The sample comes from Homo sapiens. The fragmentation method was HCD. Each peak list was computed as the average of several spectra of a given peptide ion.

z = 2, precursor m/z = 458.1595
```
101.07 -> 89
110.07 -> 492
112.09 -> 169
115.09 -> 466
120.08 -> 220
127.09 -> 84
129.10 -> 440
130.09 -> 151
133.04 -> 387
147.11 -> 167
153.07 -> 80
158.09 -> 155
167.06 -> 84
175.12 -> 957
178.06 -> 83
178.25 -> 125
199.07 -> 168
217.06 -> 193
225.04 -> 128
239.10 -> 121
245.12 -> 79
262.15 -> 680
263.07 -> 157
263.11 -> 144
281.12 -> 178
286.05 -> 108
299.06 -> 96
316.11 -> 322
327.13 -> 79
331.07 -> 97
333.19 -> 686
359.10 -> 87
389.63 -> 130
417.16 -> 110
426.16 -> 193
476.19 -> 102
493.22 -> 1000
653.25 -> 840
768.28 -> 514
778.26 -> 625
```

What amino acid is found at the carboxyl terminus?
The residue is arginine (R).

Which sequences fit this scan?
M[+15.9949]DC[+57.0215]C[+57.0215]ASR (0.99)

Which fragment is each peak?
175.12 (y1) | 262.15 (y2) | 333.19 (y3) | 493.22 (y4) | 653.25 (y5) | 327.13 (y5++) | 768.28 (y6) | 263.07 (b2) | 158.09 (y1-NH3) | 245.12 (y2-NH3) | 476.19 (y4-NH3) | 199.07 (b2-CH4SO) | 359.10 (b3-CH4SO) | 426.16 (prec-CH4SO++) | 112.09 (immonium R-NH3) | 133.04 (immonium C(cam))

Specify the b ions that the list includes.
b2.

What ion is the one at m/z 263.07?
That peak, m/z 263.07, is b2: the first 2 residues (MD), charge 1+.

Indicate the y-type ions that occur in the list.
y1, y2, y3, y4, y5 and y6.